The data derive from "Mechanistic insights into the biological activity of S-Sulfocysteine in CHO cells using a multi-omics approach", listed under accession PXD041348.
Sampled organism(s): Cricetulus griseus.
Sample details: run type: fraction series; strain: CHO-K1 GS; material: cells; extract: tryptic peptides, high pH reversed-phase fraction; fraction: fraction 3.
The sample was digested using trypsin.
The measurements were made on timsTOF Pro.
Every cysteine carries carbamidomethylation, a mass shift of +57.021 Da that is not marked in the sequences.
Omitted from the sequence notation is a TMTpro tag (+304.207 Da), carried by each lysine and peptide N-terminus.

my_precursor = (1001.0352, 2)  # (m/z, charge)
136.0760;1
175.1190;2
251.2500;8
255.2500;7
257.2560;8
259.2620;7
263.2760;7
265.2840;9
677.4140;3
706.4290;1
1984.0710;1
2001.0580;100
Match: SATLPNYEDVATFLR - low
Neutral mass: 2000.056 Da
Assignments:
mz,ion
2001.0580,precursor
677.4140,b4
175.1190,y1
136.0760,imm(Y)
706.4290,y6